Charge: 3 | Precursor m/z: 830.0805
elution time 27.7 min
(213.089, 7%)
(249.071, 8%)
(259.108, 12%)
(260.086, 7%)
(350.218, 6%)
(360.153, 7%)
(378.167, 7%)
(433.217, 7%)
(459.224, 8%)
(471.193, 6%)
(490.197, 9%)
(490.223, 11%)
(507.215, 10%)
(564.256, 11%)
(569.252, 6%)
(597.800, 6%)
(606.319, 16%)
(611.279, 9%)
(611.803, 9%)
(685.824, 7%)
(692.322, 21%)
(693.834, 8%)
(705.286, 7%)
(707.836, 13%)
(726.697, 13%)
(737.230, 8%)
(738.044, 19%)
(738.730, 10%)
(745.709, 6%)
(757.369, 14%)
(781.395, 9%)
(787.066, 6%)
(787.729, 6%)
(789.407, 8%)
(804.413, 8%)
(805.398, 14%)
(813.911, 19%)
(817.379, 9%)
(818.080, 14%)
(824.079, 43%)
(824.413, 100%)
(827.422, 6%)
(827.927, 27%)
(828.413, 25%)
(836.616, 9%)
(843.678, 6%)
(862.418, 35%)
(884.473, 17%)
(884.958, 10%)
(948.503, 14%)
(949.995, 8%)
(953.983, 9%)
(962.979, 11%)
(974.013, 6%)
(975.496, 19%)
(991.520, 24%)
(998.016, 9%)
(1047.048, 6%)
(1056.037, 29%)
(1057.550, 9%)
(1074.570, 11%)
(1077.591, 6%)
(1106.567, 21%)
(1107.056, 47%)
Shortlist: {"EFTESQLQEGKHVIGLQMGSNR": 0.99}
Formula: C105H170N32O36S; Share of listed intensity explained: 60%; Cleavages seen: 13 of 21; Neutral mass: 2487.220 Da
Ion assignments:
m/z 259.108: b2-H2O
m/z 350.218: internal-HVI
m/z 360.153: b3-H2O
m/z 378.167: b3
m/z 433.217: y4
m/z 507.215: b4
m/z 564.256: y5
m/z 597.800: y11-NH3(2+)
m/z 606.319: y11(2+)
m/z 692.322: y6
m/z 705.286: b6-NH3
m/z 707.836: b12(2+)
m/z 738.044: y20(3+)
m/z 757.369: b13(2+)
m/z 787.066: y21(3+)
m/z 805.398: y7
m/z 813.911: b14(2+)
m/z 817.379: b7-H2O
m/z 824.079: prec-H2O(3+)
m/z 824.413: prec-NH3(3+)
m/z 827.422: y15(2+)
m/z 862.418: y8
m/z 953.983: b17-H2O(2+)
m/z 962.979: b17(2+)
m/z 975.496: y9
m/z 991.520: y18(2+)
m/z 1047.048: y19-H2O(2+)
m/z 1056.037: y19(2+)
m/z 1057.550: y10-NH3
m/z 1074.570: y10
m/z 1106.567: y20(2+)

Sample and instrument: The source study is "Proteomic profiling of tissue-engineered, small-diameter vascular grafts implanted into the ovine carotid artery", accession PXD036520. Sampled organism(s): Ovis aries. Proteomic profiling of biodegradable small-diameter tissue-engineered vascular grafts explanted from the sheep carotid artery after long-term implantation, to find molecular signatures of graft remodelling or failure. Grafts are compared with intact contralateral carotid arteries from the same animals. Proteins were digested with trypsin. The mass spectrometer used for acquisition was timsTOF Pro.